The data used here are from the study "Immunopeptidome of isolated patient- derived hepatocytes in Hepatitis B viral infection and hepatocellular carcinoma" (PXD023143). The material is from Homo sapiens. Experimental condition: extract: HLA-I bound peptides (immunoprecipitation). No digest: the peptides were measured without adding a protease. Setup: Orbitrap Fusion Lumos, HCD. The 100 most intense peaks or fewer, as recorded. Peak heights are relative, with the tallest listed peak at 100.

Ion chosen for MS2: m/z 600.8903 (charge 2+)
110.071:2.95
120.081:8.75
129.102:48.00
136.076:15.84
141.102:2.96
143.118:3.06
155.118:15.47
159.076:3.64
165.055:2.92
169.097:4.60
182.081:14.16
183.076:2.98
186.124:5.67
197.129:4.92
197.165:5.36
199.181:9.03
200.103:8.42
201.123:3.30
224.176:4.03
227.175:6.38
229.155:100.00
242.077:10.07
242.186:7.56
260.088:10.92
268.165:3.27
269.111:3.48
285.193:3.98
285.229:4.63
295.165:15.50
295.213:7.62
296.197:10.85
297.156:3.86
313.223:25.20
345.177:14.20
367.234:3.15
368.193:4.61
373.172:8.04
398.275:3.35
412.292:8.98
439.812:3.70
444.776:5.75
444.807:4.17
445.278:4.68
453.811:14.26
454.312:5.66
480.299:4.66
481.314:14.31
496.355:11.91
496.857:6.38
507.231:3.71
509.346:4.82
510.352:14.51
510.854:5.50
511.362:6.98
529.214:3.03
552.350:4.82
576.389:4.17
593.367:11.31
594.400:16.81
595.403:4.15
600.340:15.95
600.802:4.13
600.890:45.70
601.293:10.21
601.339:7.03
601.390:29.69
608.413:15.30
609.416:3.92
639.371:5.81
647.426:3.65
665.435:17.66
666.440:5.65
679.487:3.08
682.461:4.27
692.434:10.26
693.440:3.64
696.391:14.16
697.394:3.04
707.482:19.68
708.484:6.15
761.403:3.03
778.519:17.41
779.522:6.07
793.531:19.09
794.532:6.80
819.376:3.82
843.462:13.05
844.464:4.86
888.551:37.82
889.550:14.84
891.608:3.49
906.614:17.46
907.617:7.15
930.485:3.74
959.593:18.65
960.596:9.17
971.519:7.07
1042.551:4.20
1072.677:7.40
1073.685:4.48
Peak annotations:
- y1 +Y, 182.081
- y2 +L, 295.165
- y5 +GKI, 593.367
- y6 +V, 692.434
- y8 +PV, 888.551
- y9 +A, 959.593
- y9++, 480.299
- y10 +L, 1072.677
- b2 +KL, 242.186
- b3 +A, 313.223
- b5 +PV, 509.346
- b6 +V, 608.413
- b7 +G, 665.435
- b8 +K, 793.531
- b9 +I, 906.614
- b9++, 453.811
- b10++ +L, 510.352
- b2-H2O, 224.176
- b3-H2O, 295.213
- b3-NH3, 296.197
- b7-H2O, 647.426
- b9-H2O++, 444.807
- a3, 285.229
- precursor++, 600.890
- APV internal, 268.165
- VGK internal, 285.193
- APVV internal, 367.234
- VGKI internal, 398.275
- GKIL internal, 412.292
- PVVGK internal, 481.314
- PVVGKI internal, 594.400
- immonium Y, 136.076
- b9++ 13C, 454.312
- b10++ 13C, 510.854
- PVVGKI internal 13C, 595.403
- precursor++ 13C, 601.390
- b6 13C, 609.416
- b7 13C, 666.440
- y6 13C, 693.440
- b8 13C, 794.532
- y8 13C, 889.550
- b9 13C, 907.617
- y9 13C, 960.596
- y10 13C, 1073.685
Putative IDs: {"KLAPVVGKILY": "99%"}
Chemical formula: C59H101N13O13 | Error: +1.6 ppm | Share of listed intensity explained: 50% | Backbone bonds with an ion: 9 of 10 | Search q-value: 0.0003 | From protein: Peroxisomal sarcosine oxidase (PIPOX, Q9P0Z9) | Residues: 352-362 | Species: Homo sapiens